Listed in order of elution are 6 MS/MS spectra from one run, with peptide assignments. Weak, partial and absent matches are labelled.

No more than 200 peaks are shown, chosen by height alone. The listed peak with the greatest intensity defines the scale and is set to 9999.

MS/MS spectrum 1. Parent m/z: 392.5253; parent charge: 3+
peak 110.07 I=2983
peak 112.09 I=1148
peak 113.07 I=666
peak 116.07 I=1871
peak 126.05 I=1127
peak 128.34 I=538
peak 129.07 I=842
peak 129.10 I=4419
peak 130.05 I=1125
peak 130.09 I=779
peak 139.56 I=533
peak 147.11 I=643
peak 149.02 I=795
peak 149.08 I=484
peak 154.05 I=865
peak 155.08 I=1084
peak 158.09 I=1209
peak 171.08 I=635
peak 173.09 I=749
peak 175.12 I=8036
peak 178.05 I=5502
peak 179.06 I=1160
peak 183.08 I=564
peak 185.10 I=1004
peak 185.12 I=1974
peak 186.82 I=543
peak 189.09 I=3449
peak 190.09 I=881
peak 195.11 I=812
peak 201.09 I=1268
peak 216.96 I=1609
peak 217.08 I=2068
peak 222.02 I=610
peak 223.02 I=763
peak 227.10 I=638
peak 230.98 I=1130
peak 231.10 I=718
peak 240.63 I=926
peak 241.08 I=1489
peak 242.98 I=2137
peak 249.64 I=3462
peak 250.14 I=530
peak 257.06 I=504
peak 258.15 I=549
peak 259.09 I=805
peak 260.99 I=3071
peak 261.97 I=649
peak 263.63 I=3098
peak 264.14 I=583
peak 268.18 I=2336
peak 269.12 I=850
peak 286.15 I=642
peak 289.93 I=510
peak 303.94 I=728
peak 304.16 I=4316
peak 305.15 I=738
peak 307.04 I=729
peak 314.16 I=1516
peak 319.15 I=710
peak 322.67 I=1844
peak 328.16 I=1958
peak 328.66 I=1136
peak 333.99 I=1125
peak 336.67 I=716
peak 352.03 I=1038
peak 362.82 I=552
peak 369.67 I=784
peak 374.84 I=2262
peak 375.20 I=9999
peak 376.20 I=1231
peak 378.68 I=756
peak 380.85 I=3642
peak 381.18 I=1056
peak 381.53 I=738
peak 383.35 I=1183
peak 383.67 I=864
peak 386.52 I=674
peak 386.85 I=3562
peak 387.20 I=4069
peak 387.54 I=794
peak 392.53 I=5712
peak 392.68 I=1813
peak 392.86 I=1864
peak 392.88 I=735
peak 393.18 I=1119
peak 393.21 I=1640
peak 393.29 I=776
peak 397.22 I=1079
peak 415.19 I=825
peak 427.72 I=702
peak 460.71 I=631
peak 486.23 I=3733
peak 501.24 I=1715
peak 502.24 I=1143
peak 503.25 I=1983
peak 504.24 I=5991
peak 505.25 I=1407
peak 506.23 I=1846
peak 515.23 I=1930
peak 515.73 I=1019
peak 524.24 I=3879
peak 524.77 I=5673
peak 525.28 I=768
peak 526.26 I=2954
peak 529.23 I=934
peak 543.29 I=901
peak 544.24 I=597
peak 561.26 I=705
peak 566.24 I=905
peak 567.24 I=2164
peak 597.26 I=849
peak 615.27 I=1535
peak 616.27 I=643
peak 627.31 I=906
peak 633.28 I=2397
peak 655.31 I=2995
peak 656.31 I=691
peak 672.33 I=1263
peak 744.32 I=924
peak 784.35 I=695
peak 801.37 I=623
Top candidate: KREEEEAER 95%
Modifications: none
Formula: C46H78N16O20
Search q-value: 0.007
What each peak is: 375.20: y3, 175.12: y1, 504.24: y4, 392.53: prec^3, 304.16: y2, 524.24: y8^2, 486.23: y4-H2O, 386.85: prec-NH3^3, 263.63: b4-NH3^2, 655.31: b5-NH3, 526.26: b4-NH3, 633.28: y5, 268.18: b2-NH3, 328.16: b5-NH3^2, 515.23: y8-H2O^2, 392.86: prec^3 iso1, 615.27: y5-H2O, 241.08: internal EE-H2O, 505.25: y4 iso1, 201.09: internal EA, 672.33: b5, 376.20: y3 iso1, 158.09: y1-NH3, 112.09: immonium R-NH3, 328.66: b5-NH3^2 iso1, 397.22: b3-NH3, 515.73: y8-H2O^2 iso1, 744.32: y6-H2O, 543.29: b4, 415.19: internal REE, 259.09: internal EE, 525.28: b4-H2O, 173.09: internal EA-CO, 231.10: internal EE-CO, 336.67: b5^2, 784.35: b6-NH3, 656.31: b5-NH3 iso1, 386.52: prec-H2O^3, 616.27: y5-H2O iso1, 286.15: y2-H2O, 801.37: b6, 544.24: internal REEE, 264.14: b4-NH3^2 iso1, 183.08: internal EA-H2O

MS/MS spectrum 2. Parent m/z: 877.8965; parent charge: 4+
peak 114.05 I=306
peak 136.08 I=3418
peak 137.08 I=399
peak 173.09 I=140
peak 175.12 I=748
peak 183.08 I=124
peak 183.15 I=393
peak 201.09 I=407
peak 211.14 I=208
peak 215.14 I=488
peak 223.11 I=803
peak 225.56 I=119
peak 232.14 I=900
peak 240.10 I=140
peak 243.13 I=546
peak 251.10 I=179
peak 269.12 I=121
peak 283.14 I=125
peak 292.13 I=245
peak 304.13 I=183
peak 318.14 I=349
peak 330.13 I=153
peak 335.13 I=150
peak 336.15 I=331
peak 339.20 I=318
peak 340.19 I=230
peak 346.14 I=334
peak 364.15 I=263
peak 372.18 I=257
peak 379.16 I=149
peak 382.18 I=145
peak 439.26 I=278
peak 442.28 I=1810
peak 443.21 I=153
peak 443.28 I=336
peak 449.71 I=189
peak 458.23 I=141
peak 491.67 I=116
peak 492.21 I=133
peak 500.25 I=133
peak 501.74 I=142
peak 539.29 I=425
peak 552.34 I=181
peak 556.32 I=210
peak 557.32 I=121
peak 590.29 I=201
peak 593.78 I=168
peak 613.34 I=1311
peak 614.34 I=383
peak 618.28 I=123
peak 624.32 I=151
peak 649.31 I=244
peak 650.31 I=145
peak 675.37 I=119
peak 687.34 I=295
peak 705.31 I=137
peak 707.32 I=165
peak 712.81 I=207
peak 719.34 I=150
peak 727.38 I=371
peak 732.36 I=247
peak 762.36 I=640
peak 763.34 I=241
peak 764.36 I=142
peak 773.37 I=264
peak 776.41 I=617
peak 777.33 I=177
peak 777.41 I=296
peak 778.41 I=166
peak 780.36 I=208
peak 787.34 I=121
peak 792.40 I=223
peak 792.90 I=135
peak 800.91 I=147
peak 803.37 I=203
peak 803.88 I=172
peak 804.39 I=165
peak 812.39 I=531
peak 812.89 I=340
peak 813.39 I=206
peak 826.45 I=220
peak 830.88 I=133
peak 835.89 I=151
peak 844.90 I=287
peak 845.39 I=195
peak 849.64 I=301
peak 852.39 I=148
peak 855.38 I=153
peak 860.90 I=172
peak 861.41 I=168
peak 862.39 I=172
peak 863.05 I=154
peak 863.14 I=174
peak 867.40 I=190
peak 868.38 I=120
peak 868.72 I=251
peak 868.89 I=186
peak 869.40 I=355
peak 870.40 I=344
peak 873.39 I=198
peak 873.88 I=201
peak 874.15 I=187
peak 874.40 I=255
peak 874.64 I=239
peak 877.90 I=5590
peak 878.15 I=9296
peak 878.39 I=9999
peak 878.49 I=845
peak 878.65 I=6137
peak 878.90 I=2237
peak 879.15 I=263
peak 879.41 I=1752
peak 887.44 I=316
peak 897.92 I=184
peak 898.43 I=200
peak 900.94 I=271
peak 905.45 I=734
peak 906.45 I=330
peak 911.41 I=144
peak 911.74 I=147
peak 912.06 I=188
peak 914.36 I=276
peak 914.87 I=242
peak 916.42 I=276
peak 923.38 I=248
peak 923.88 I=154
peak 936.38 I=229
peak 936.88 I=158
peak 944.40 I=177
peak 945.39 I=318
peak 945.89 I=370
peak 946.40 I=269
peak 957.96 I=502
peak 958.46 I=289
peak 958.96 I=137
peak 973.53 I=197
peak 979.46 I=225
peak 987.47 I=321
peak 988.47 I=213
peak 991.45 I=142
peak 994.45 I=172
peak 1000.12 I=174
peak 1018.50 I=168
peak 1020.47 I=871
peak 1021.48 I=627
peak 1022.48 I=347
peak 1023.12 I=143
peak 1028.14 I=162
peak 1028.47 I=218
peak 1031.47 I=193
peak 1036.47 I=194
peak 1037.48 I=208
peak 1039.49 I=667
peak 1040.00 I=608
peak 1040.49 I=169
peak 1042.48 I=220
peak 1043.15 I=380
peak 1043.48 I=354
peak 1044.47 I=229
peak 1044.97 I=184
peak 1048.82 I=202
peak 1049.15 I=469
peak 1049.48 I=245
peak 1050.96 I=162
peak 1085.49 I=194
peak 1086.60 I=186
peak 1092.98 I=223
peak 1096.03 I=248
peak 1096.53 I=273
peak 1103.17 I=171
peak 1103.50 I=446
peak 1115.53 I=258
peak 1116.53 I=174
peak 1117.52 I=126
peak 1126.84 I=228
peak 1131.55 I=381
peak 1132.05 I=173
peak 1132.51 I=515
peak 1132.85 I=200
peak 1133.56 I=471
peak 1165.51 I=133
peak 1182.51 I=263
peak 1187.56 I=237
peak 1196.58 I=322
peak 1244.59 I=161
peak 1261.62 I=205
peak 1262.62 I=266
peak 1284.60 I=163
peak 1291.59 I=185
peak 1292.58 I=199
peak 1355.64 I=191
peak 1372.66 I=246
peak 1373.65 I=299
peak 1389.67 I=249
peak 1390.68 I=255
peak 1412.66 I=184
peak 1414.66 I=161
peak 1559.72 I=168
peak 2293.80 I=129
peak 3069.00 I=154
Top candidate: no peptide assigned

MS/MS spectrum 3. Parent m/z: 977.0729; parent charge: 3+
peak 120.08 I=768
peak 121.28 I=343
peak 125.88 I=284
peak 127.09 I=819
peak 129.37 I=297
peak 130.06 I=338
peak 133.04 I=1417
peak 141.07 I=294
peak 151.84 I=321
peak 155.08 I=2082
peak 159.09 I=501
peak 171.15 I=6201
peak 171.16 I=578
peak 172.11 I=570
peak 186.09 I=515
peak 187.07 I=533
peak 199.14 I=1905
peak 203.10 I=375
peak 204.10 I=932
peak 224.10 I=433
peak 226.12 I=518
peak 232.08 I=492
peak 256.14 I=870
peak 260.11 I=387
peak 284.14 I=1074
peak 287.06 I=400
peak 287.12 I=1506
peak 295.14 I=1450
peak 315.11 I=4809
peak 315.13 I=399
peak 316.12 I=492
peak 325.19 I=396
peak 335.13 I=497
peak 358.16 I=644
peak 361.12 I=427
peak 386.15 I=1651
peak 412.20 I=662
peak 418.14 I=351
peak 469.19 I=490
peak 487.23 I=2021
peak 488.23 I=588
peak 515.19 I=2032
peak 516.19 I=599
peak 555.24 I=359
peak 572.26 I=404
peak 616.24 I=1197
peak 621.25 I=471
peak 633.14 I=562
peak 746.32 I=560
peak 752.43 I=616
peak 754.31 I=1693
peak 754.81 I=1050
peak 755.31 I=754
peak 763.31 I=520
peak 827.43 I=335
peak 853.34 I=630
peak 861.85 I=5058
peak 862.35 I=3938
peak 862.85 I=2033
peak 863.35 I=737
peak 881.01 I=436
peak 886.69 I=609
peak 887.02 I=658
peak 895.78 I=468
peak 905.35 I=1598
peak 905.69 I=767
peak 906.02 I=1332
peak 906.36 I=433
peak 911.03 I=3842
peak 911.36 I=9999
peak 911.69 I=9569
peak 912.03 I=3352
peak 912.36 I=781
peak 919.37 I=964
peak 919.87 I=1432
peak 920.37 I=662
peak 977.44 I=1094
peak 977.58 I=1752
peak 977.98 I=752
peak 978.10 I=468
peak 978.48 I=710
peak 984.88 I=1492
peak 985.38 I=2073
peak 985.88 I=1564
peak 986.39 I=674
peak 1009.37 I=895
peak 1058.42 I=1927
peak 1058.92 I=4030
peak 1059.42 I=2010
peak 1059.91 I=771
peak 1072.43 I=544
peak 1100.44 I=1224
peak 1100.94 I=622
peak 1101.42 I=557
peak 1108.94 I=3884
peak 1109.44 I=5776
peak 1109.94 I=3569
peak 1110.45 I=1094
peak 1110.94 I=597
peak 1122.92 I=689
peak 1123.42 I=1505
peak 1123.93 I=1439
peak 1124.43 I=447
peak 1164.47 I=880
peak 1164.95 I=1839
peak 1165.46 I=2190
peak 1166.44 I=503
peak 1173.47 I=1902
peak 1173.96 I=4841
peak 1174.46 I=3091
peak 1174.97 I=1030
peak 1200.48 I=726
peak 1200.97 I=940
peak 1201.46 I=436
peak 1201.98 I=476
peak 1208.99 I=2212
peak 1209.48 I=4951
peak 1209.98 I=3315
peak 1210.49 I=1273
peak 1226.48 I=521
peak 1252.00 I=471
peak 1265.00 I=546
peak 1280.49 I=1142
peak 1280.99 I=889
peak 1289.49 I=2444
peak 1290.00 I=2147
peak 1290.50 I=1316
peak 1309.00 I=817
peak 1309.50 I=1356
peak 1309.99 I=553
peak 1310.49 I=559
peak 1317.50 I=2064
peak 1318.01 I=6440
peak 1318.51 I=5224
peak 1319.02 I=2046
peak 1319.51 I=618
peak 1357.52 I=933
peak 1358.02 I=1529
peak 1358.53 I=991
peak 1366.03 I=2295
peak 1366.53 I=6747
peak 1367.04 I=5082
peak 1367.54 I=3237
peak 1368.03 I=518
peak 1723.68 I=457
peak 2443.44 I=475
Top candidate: no reliable match

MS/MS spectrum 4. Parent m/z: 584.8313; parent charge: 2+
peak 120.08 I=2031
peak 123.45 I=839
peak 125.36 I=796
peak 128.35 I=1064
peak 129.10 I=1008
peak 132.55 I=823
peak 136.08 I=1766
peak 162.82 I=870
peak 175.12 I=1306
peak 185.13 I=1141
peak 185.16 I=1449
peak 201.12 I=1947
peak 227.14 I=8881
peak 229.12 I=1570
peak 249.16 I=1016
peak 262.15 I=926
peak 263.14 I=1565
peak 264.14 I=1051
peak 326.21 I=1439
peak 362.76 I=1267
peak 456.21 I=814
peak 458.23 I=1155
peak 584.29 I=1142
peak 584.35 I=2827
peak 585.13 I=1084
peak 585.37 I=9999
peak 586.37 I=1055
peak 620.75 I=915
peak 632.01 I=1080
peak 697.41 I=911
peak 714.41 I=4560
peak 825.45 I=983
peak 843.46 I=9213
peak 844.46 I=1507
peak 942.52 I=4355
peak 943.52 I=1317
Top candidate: [Acetyl]-AIVEEPILSR 90%
Modifications: acetylation on the N-terminus
Formula: C52H89N13O17
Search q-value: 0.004
What each peak is: 843.46: y7, 227.14: b2, 714.41: y6, 942.52: y8, 201.12: internal LS, 229.12: internal VE, 844.46: y7 iso1, 326.21: b3, 943.52: y8 iso1, 175.12: y1, 825.45: y7-H2O, 262.15: y2

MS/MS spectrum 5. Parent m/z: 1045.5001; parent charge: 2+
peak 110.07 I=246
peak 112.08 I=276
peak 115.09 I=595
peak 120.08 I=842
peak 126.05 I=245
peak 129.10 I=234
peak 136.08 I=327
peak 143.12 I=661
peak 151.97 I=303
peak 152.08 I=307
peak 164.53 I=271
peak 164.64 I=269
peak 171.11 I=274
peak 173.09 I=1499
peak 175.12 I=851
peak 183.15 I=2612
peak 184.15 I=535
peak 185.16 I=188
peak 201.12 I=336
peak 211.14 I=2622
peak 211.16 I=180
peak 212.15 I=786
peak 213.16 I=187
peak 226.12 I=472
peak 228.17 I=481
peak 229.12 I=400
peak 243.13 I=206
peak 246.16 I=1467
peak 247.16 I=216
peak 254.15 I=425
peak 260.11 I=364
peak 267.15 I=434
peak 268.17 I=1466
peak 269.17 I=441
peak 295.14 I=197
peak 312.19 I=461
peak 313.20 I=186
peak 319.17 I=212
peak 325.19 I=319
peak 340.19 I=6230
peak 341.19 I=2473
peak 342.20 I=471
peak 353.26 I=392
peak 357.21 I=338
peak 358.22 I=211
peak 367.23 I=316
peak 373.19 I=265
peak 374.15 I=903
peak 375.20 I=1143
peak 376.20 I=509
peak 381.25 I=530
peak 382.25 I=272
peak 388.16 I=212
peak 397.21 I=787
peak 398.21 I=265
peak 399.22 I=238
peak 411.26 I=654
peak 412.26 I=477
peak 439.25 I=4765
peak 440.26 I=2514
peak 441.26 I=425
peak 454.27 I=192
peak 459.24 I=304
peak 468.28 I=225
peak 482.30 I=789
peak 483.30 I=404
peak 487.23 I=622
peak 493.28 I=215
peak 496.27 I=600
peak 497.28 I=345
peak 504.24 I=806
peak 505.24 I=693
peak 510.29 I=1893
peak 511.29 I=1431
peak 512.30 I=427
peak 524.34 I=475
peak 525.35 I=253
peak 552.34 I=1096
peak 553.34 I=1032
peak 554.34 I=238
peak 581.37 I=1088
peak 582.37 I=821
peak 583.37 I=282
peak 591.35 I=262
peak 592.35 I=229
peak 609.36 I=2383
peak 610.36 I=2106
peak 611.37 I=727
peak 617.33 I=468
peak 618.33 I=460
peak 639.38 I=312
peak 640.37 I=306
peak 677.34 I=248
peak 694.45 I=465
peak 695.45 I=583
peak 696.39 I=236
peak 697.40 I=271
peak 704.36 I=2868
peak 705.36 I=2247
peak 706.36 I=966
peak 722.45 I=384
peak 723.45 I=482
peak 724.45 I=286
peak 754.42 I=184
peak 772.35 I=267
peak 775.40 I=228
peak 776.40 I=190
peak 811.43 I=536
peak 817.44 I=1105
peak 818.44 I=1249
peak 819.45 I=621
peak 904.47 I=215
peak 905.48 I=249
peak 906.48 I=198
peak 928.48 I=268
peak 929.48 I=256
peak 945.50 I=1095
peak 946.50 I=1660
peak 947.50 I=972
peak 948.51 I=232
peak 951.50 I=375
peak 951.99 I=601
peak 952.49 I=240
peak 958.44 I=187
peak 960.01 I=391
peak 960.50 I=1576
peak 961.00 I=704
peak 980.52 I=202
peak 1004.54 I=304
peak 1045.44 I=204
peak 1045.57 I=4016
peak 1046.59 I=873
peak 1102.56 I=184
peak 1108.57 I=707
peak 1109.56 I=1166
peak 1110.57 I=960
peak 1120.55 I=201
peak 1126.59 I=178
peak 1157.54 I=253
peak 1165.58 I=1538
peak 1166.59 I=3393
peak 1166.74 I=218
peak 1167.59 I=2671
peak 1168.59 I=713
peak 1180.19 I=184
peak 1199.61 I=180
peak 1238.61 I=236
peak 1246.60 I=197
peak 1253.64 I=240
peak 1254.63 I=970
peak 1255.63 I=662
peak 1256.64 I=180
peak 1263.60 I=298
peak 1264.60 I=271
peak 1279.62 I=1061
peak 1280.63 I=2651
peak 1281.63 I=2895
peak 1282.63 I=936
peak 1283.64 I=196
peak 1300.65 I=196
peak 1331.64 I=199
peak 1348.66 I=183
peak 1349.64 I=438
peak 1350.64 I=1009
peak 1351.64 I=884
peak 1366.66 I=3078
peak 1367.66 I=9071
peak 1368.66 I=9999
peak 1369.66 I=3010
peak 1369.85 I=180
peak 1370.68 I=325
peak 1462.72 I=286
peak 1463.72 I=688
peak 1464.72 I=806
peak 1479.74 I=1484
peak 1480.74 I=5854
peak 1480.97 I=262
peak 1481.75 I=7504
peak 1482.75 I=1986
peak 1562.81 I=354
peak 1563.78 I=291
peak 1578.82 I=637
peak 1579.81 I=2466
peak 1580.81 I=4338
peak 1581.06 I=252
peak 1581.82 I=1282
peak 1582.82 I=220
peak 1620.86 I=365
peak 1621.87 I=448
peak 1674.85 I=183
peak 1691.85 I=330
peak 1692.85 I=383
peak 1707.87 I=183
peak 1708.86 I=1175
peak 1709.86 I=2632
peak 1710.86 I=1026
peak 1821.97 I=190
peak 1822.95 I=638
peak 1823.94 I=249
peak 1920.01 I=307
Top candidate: unassigned
A peptide near this m/z would explain some peaks: GLPLEVISNGYQISLEEAR, 2+, precursor 1044.55. Ions: 171.11: b2, 175.12: y1, 246.16: y2, 268.17: b3, 375.20: y3, 381.25: b4, 504.24: y4, 510.29: b5, 609.36: b6, 617.33: y5, 704.36: y6, 722.45: b7, 817.44: y7, 945.50: y8, 1108.57: y9, 1165.58: y10, 1279.62: y11, 1366.66: y12, 1479.74: y13, 1578.82: y14

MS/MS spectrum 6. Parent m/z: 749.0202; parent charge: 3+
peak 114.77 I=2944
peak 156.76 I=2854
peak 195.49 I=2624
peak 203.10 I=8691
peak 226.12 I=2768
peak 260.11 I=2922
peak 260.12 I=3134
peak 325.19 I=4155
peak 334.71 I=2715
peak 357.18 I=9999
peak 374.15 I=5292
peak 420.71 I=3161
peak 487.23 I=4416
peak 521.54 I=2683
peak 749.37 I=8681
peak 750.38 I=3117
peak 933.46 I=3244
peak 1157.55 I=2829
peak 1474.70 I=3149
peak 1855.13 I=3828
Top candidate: unidentified

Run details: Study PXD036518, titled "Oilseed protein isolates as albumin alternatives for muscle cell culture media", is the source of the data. Alkaline extraction (pH 12.5), acid precipitation (pH 4.5), resolubilization at pH 7.2, 3 kDa ultrafiltration; DTT/IAA, S-trap trypsin digestion; nanoLC C18 100-min gradient, Orbitrap Exploris 480 DDA. Recorded for this sample: organism: Brassica napus; material: rapeseed protein isolate; extract: alkaline extraction, acid precipitation, soluble at pH 7.2, ultrafiltration 3 kDa. For digestion, trypsin was used. For these measurements the instrument was Orbitrap Exploris 480 and fragmentation was done by HCD.